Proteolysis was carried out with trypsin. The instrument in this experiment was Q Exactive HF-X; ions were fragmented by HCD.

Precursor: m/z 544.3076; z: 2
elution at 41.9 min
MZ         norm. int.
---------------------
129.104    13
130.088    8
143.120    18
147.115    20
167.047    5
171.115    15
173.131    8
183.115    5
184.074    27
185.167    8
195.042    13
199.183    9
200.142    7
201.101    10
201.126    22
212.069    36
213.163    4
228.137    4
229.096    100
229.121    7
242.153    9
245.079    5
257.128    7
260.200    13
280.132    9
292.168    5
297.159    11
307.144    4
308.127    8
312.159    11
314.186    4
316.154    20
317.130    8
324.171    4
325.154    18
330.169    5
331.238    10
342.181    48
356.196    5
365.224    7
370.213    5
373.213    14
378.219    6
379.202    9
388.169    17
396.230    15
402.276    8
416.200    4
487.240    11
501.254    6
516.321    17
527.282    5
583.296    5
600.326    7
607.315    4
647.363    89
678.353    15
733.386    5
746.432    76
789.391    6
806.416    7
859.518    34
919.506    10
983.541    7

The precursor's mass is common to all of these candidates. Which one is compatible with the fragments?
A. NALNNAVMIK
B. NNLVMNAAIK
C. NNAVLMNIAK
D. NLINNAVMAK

B
b and y ions matched to peaks: 2 for A, 10 for B, 4 for C and 2 for D.

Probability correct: 0.99
What each peak is: 147.115 is y1 | 260.200 is y2 | 331.238 is y3 | 402.276 is y4 | 516.321 is y5 | 647.363 is y6 | 746.432 is y7 | 859.518 is y8 | 229.096 is b2 | 342.181 is b3 | 129.104 is y1-H2O | 130.088 is y1-NH3 | 212.069 is b2-NH3 | 324.171 is b3-H2O | 325.154 is b3-NH3 | 201.101 is a2 | 314.186 is a3 | 185.167 is LV-CO internal | 200.142 is NL-CO internal | 213.163 is LV internal | 228.137 is NL internal | 257.128 is NAA internal | 317.130 is MNA internal | 370.213 is NAAI internal | 388.169 is MNAA internal | 416.200 is VMNA internal